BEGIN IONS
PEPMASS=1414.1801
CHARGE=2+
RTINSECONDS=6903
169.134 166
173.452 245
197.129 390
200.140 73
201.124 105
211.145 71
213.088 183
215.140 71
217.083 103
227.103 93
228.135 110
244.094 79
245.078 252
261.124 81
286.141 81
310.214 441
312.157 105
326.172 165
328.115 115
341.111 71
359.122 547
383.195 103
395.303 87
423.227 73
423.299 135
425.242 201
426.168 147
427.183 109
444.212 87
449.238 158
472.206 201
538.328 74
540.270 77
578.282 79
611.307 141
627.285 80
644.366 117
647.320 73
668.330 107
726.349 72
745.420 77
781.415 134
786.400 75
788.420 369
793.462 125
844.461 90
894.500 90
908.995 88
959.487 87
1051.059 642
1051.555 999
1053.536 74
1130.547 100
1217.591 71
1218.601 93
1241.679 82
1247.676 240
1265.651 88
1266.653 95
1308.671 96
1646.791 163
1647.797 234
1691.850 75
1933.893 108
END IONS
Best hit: DENLPVLLPDDIEFSGNGNPLETSNK
P(correct): 90%
Formula: C122H191N31O46; Error: -3.6 ppm; Matched intensity: 35%; Protein match: Leucine--tRNA ligase (leuS, Q8RIQ3); Residues: 447-472; Protein's organism: Fusobacterium nucleatum
Assignments:
- y4, 449.238
- y5, 578.282
- y7, 788.420
- y9, 959.487
- y11, 1130.547
- y12, 1217.591
- y18, 1933.893
- b2, 245.078
- b3, 359.122
- b4, 472.206
- b6, 668.330
- b7, 781.415
- b8, 894.500
- b3-H2O, 341.111
- a2, 217.083
- a4, 444.212
- LPV internal, 310.214
- LPD internal, 326.172
- PDD internal, 328.115
- LPVL internal, 423.299
- y12 isotope, 1218.601

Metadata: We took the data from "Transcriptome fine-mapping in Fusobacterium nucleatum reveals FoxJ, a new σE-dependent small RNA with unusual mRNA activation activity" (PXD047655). Organism of origin: Fusobacterium nucleatum subsp. nucleatum ATCC 23726. Experimental condition: strain: ATCC 23726; material: cells; genome: NZ_CP028109.1. Proteins were subjected to digestion with trypsin. These are HCD spectra acquired on Orbitrap Fusion.